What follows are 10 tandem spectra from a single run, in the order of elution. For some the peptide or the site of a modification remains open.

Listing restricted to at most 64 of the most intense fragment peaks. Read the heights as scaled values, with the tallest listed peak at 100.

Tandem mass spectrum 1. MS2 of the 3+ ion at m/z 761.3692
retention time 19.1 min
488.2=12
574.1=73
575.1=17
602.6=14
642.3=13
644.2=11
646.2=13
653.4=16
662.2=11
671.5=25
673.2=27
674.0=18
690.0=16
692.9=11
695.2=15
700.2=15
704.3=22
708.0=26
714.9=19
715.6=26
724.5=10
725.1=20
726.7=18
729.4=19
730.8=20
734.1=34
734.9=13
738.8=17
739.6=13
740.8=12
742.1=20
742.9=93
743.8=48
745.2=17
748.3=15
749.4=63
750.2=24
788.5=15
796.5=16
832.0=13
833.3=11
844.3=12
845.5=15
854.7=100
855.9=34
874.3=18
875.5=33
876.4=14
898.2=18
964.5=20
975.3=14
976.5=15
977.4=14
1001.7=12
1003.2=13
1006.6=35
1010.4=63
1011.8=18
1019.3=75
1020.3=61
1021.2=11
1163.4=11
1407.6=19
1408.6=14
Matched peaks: 574.1 = y6; 673.2 = y7 +V; 874.3 = y9 +SN; 602.6 = y12²⁺ +C[+57.0215]GL; 653.4 = y13²⁺ +T; 875.5 = b8; 976.5 = b9 +T; 1407.6 = b13; 854.7 = b16²⁺ +SNV; 898.2 = b17²⁺ +S; 704.3 = b13²⁺ or y14²⁺; 845.5 = y17²⁺ or b16-H2O²⁺; 1019.3 = y20²⁺ or b20²⁺; 575.1 = y6 13C; 876.4 = b8 13C; 1408.6 = b13 13C
Proposed sequence: MITDMGLLTTC[+57.0215]GLSNVSN[+0.9840]GAPK with an M+1 precursor
Match confidence: 45%
Competing matches: none found
Neutral mass: 2281.086 Da (M+1 peak)

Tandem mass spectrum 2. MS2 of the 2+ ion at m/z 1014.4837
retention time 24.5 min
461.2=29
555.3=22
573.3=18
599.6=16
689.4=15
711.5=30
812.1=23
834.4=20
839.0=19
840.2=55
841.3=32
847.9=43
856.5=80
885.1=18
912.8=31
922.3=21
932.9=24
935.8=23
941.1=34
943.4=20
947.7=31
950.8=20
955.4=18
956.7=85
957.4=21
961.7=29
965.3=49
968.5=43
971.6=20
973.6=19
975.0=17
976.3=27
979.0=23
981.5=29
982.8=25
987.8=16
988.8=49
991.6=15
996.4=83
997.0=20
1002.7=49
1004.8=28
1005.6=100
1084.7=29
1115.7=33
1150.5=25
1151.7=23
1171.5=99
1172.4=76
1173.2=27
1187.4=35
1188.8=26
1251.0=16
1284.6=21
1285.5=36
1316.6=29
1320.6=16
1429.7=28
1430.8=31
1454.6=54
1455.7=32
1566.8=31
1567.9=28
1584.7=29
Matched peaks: 461.2 = y4; 711.5 = y6 +LH; 840.2 = y7 +E; 955.4 = y8 +D; 1084.7 = y9 +E; 1171.5 = y10 +S; 1284.6 = y11 +I; 1454.6 = y13 +GL; 956.7 = y17²⁺; 573.3 = b5; 856.5 = b8 +GLI; 943.4 = b9 +S; 1187.4 = b11 +ED; 1316.6 = b12 +E; 1429.7 = b13 +L; 1566.8 = b14 +H; 941.1 = b17²⁺ +QGE; 555.3 = b5-H2O; 1004.8 = parent-H2O²⁺; 841.3 = y7 13C; 1172.4 = y10 13C; 1430.8 = b13 13C; 1455.7 = y13 13C; 1567.9 = b14 13C
Proposed sequence: DAEKEGLISEDELHQGEK with an M+1 precursor
Match confidence: 99%
Competing matches: none found
Calculated mass: 2025.9491 Da
Share of listed intensity explained: 45%
Neutral mass: 2026.953 Da (M+1 peak)
Order not fixed by the main ion series: A2-E5, G6-L7, Q15-E17

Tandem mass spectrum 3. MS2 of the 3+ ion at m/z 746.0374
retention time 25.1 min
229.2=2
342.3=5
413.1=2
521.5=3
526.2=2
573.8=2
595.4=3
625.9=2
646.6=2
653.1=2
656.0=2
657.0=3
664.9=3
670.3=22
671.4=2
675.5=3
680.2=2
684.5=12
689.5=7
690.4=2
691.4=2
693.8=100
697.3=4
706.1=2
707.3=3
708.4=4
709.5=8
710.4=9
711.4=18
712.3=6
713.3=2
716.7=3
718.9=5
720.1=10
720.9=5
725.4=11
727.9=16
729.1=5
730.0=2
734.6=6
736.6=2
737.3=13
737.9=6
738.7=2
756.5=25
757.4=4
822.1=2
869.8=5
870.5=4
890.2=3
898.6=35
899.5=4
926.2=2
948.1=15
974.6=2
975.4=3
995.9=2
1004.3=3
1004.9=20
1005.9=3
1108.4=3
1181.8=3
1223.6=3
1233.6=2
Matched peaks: 684.5 = y13²⁺; 727.9 = y14²⁺ +S; 756.5 = y15²⁺ +G; 898.6 = y18²⁺ +GNI; 948.1 = y19²⁺ +V; 1004.9 = y20²⁺ +L; 670.3 = y20³⁺; 229.2 = b2 +VE; 342.3 = b3 +L; 725.4 = b7; 595.4 = b6-NH3; 708.4 = b7-NH3
Proposed sequence: VELVGNIGSPNDTDGVHKN[+0.9840]GGR
Match confidence: 85%
Competing matches: none found
Calculated mass: 2235.0880 Da
Mass error: +1.1 ppm
Share of listed intensity explained: 36%
Neutral mass: 2235.090 Da
Order not fixed by the main ion series: V1-E2, G5-I7, P10-R22

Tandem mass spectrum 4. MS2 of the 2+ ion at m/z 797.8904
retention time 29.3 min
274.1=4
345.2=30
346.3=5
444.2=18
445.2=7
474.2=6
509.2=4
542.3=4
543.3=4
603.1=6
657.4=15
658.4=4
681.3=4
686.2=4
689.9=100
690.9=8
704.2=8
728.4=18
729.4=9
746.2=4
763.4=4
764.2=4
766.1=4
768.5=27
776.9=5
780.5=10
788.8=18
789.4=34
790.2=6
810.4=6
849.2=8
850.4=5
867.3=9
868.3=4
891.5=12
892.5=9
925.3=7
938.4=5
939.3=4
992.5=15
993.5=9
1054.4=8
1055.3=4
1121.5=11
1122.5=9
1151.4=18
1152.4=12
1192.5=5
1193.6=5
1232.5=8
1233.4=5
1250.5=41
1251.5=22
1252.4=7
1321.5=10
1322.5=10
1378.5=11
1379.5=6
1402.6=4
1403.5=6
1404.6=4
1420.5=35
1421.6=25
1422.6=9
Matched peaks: 274.1 = y2 +VR; 345.2 = y3 +A; 444.2 = y4 +V; 543.3 = y5 +V; 657.4 = y6 +N; 728.4 = y7 +A; 891.5 = y8 +Y; 992.5 = y9 +T; 1121.5 = y10 +Q[+0.9840]; 1192.5 = y11 +A; 474.2 = b5; 603.1 = b6 +Q[+0.9840]; 704.2 = b7 +T; 867.3 = b8 +Y; 938.4 = b9 +A; 1151.4 = b11 +NV; 1250.5 = b12 +V; 1321.5 = b13 +A; 1420.5 = b14 +V; 686.2 = b7-H2O; 849.2 = b8-H2O; 1232.5 = b12-H2O; 1402.6 = b14-H2O; 1403.5 = b14-NH3; 788.8 = parent-H2O²⁺; 445.2 = y4 13C; 658.4 = y6 13C; 729.4 = y7 13C; 868.3 = b8 13C; 993.5 = y9 13C; 1122.5 = y10 13C; 1152.4 = b11 13C; 1193.6 = y11 13C; 1251.5 = b12 13C; 1322.5 = b13 13C; 1404.6 = b14-NH3 13C; 1421.6 = b14 13C
Proposed sequence: DSEAAQ[+0.9840]TYANVVAVR
Match confidence: 99%
Competing matches: none found
Calculated mass: 1593.7635 Da
Mass error: +1.7 ppm
Share of listed intensity explained: 59%
Neutral mass: 1593.766 Da
Order not fixed by the main ion series: D1-A4

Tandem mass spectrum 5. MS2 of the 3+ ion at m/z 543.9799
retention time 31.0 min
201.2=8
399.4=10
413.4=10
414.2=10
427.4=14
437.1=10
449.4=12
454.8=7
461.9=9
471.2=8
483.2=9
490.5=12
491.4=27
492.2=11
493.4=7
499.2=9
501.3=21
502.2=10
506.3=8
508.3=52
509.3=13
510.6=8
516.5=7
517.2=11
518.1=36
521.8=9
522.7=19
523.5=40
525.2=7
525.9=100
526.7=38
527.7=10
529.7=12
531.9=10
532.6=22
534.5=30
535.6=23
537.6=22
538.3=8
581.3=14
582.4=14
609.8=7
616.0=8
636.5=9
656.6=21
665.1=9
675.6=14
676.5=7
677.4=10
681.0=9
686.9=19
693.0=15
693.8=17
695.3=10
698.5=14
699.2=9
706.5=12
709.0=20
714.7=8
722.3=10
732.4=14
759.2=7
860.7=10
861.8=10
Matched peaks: none
Proposed sequence: unassigned
Neutral mass: 1628.918 Da

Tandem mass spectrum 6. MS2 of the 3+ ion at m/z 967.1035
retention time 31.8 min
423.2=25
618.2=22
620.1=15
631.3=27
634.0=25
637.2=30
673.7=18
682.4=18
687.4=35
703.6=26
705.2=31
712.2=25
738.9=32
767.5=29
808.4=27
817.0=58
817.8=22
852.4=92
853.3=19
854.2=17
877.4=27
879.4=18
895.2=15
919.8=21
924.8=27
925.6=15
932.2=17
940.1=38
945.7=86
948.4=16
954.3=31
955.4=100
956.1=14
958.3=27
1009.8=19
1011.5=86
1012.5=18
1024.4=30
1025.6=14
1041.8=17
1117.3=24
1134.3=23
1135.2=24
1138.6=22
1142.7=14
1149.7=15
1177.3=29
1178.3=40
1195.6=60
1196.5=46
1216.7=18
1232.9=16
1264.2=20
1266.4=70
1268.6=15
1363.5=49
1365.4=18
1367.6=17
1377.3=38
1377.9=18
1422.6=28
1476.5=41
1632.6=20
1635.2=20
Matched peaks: 877.4 = y8; 1024.4 = y9 +F; 1138.6 = y10 +N; 1195.6 = y11 +G; 1266.4 = y12 +A; 634.0 = y12²⁺; 1365.4 = y13 +V; 1422.6 = y14 +G; 712.2 = y14²⁺; 948.4 = y18²⁺; 1363.5 = b12; 1476.5 = b13 +I; 738.9 = b13²⁺; 767.5 = b14²⁺ +G; 1632.6 = b15 +V; 817.0 = b15²⁺; 852.4 = b16²⁺ +A; 1011.5 = b19²⁺ +GNF; 1367.6 = b26-H2O²⁺; 1025.6 = y9 13C; 1196.5 = y11 13C
Proposed sequence: QMLTQDGDNTC[+57.0215]VIGVAGNFDDTQN[+0.9840]GVK with an M+1 precursor
Match confidence: 40%
Competing matches: none found
Neutral mass: 2898.289 Da (M+1 peak)

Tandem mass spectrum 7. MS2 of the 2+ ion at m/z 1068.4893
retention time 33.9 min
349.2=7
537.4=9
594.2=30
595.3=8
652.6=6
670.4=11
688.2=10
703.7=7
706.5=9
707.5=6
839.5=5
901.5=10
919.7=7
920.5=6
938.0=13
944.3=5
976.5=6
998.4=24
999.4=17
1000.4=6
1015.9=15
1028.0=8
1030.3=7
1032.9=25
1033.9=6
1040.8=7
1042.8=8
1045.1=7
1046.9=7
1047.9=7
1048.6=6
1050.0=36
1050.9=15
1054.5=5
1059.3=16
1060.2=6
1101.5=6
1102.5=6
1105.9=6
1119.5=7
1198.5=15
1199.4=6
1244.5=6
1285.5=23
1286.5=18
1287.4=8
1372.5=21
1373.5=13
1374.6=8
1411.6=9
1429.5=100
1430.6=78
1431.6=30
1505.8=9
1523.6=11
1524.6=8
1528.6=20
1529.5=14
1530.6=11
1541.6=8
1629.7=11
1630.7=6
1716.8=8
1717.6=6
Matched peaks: 349.2 = y3 +AMK; 537.4 = y5 +GM; 594.2 = y6 +G; 998.4 = y9 +C[+57.0215]ML; 1198.5 = y11 +EA; 1285.5 = y12 +S; 1372.5 = y13 +S; 1429.5 = y14 +G; 1528.6 = y15 +V; 1629.7 = y16 +T; 1716.8 = y17 +S; 938.0 = y19²⁺ +GT; 1541.6 = b15; 1411.6 = y14-H2O; 688.2 = b7-H2O; 1048.6 = b11-H2O; 1119.5 = b12-H2O; 1523.6 = b15-H2O; 706.5 = y14-H2O²⁺ or b7; 595.3 = y6 13C; 999.4 = y9 13C; 1199.4 = y11 13C; 1286.5 = y12 13C; 1373.5 = y13 13C; 1430.6 = y14 13C; 1524.6 = b15-H2O 13C; 1529.5 = y15 13C; 1630.7 = y16 13C; 1717.6 = y17 13C
Proposed sequence: FLGTSTVGSSEAC[+57.0215]MLGGMAMK with an M+1 precursor
Match confidence: 99%
Competing matches: none found
Calculated mass: 2133.9567 Da
Share of listed intensity explained: 60%
Neutral mass: 2134.964 Da (M+1 peak)
Order not fixed by the main ion series: F1-L2, G3-T4, E11-A12, C13-L15, G17-M18, A19-K21

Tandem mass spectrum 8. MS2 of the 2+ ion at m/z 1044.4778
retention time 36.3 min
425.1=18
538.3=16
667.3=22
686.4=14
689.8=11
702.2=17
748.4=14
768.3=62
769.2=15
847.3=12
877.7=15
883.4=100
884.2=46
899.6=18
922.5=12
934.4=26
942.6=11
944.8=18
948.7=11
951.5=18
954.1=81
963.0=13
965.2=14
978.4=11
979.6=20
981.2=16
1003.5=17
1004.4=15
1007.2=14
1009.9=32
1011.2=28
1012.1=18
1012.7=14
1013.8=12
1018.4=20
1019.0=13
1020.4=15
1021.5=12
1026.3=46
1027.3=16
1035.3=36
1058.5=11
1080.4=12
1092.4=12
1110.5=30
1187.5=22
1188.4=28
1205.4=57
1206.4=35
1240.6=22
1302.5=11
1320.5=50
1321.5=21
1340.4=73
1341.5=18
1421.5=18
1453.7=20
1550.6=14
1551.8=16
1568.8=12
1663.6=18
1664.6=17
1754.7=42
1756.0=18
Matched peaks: 425.1 = y3 +KDY; 538.3 = y4 +L; 667.3 = y5 +E; 768.3 = y6 +T; 883.4 = y7 +N[+0.9840]; 1110.5 = y9 +NI; 1340.4 = y11 +TE; 1453.7 = y12 +I; 1568.8 = y13 +D; 1754.7 = y15 +GE; 951.5 = y16²⁺ +F; 748.4 = b6; 1092.4 = b9 +TEN; 1205.4 = b10 +I; 1320.5 = b11 +N[+0.9840]; 1421.5 = b12 +T; 1550.6 = b13 +E; 1663.6 = b14 +L; 954.1 = b16²⁺ +KD; 1187.5 = b10-H2O; 1188.4 = b10-NH3; 1302.5 = b11-H2O; 978.4 = b8 or y8-H2O; 1035.3 = parent-H2O²⁺; 769.2 = y6 13C; 884.2 = y7 13C; 1206.4 = b10 13C; 1321.5 = b11 13C; 1341.5 = y11 13C; 1664.6 = b14 13C
Proposed sequence: WFGEDITENIN[+0.9840]TELKDY
Match confidence: 99%
Competing matches: none found
Calculated mass: 2086.9371 Da
Mass error: +1.9 ppm
Share of listed intensity explained: 62%
Neutral mass: 2086.941 Da
Order not fixed by the main ion series: G3-E4, T7-E8, K15-D16

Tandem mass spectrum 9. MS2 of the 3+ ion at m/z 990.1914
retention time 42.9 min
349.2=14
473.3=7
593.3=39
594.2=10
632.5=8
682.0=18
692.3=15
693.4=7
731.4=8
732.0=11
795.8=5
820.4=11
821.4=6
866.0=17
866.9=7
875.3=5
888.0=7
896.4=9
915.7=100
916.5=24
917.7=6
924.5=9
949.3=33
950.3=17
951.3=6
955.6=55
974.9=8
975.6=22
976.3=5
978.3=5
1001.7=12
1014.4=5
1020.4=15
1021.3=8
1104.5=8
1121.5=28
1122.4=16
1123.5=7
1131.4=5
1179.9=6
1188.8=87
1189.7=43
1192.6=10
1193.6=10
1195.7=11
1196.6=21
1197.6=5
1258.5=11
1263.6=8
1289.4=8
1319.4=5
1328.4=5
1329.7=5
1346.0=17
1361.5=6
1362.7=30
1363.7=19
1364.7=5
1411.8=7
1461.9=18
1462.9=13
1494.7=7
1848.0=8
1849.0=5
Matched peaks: 349.2 = y3 +AMK; 593.3 = y5 +N[+0.9840]E; 692.3 = y6 +V; 820.4 = y7 +Q; 949.3 = y8 +E; 1020.4 = y9 +A; 1121.5 = y10 +T; 1192.6 = b12; 1263.6 = b13 +A; 632.5 = b13²⁺; 1362.7 = b14 +V; 682.0 = b14²⁺; 1461.9 = b15 +V; 731.4 = b15²⁺; 1848.0 = b19; 924.5 = b19²⁺; 1188.8 = b24²⁺; 1411.8 = b28²⁺; 1104.5 = y10-NH3; 1328.4 = y26-H2O²⁺; 866.0 = b18-H2O²⁺; 915.7 = b19-H2O²⁺; 1001.7 = b21-H2O²⁺; 594.2 = y5 13C; 693.4 = y6 13C; 821.4 = y7 13C; 950.3 = y8 13C; 1021.3 = y9 13C; 1122.4 = y10 13C; 1363.7 = b14 13C; 1462.9 = b15 13C; 1849.0 = b19 13C
Proposed sequence: VPVPTGSLTQLVAVVEGTVTAEQVN[+0.9840]EAMK
Match confidence: 85%
Competing matches: none found
Calculated mass: 2967.5475 Da
Mass error: +1.7 ppm
Share of listed intensity explained: 63%
Neutral mass: 2967.552 Da
Order not fixed by the main ion series: V1-V12, E16-V19, N25-E26, A27-M28

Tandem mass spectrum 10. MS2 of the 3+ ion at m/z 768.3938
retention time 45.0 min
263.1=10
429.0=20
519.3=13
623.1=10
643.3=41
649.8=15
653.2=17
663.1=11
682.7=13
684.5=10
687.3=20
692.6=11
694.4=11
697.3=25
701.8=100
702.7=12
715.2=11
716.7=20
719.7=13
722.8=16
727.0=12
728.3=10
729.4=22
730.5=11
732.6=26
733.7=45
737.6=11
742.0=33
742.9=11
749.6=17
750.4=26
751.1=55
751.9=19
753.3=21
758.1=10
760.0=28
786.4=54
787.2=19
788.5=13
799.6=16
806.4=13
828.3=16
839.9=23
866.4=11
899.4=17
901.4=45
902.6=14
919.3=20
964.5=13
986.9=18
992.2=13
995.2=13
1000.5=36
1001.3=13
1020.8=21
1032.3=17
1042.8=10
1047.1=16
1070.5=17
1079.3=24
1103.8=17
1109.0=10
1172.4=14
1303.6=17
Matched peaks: 519.3 = y5; 729.4 = y7 +PI; 786.4 = y8 +G; 901.4 = y9 +D; 1000.5 = y10 +V; 899.4 = y18²⁺; 263.1 = b2 +DF; 919.3 = b8; 1303.6 = b12; 701.8 = b13²⁺ +V; 643.3 = b12-H2O²⁺; 750.4 = b14-H2O²⁺; 730.5 = y7 13C; 787.2 = y8 13C; 1001.3 = y10 13C
Proposed sequence: DFN[+0.9840]EVIAEIASIVDGPISGEVK
Match confidence: 85%
Competing matches: none found
Calculated mass: 2302.1580 Da
Mass error: +0.7 ppm
Share of listed intensity explained: 34%
Neutral mass: 2302.160 Da
Order not fixed by the main ion series: D1-F2, N3-E4, V5-E8, I9-I12, P16-I17, S18-K22

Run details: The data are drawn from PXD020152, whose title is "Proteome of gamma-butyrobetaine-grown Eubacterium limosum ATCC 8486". The sample was obtained from Eubacterium limosum. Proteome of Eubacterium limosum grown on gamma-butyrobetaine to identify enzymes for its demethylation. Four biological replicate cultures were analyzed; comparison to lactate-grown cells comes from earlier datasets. Sample details: strain: ATCC 8486; genome: CP019962.1; material: cells; treatment: gamma-butyrobetaine as growth substrate; dose: 50 mM; medium: defined anaerobic low salt medium. Proteins were proteolysed with trypsin. What were the spectra measured on? Orbitrap Fusion. Fragment m/z values are accurate only to about 0.5.